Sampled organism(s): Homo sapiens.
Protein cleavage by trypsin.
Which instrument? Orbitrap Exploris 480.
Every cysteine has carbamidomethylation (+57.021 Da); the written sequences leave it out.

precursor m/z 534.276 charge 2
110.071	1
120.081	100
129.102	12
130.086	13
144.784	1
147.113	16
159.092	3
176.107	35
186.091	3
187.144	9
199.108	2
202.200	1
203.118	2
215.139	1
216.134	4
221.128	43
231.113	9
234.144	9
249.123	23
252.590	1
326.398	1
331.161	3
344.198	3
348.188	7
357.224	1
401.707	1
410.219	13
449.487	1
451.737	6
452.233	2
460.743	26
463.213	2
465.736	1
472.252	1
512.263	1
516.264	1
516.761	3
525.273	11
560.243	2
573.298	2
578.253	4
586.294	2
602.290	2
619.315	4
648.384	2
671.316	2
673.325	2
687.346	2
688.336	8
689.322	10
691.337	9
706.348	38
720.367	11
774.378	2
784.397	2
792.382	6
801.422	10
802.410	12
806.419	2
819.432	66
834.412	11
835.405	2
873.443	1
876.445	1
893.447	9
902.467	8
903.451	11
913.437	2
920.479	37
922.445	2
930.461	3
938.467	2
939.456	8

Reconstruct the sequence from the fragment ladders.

The precursor ion (m/z 534.276, charge 2+) has a neutral mass of 1066.537 Da.

Reading from the C-terminal end, the y series starts at water plus a proton (19.018):
y1 147.113: +128.095 = K
y2 234.144: +87.031 = S
y3 348.188: +114.044 = N
y4 463.213: +115.025 = D
y5 619.315: +156.102 = R
y6 706.348: +87.033 = S
y7 819.432: +113.084 = L/I
y8 920.479: +101.047 = T
Interval from the last y ion to the full peptide (MH+): 147.07 = F

Starting from a proton (1.007), the b series reads from the N-terminus:
b2 249.123: +248.116 = a gap (could be F + T, in either order)
b 720.367: +471.244 = residues not identified by this step
b 834.412: +114.045 = N
Last b -> MH+ - H2O (whole peptide): 215.12 = a gap (could be K + S, in either order)

Assigned peptide FTISRDNSK, theoretical mass 1066.541 Da. Note that the steps do not separate L from I.

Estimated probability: 99%
Identified fragments: {"y1": 147.113, "y2": 234.144, "y3": 348.188, "y4": 463.213, "y5": 619.315, "y6": 706.348, "y7": 819.432, "y7^2": 410.219, "y8": 920.479, "y8^2": 460.743, "b2": 249.123, "b6": 720.367, "b7": 834.412, "y1-H2O": 129.102, "y1-NH3": 130.086, "y2-H2O": 216.134, "y3-NH3": 331.161, "y5-NH3": 602.290, "y6-H2O": 688.336, "y6-NH3": 689.322, "y7-H2O": 801.422, "y7-NH3": 802.410, "y7-NH3^2": 401.707, "y8-H2O": 902.467, "y8-NH3": 903.451, "y8-H2O^2": 451.737, "y8-NH3^2": 452.233, "b2-H2O": 231.113, "b3-H2O": 344.198, "a2": 221.128, "a7": 806.419, "p-H2O^2": 525.273, "int. TI-CO": 187.144, "int. TI": 215.139, "int. ISR": 357.224, "int. ISRD": 472.252, "F immonium": 120.081}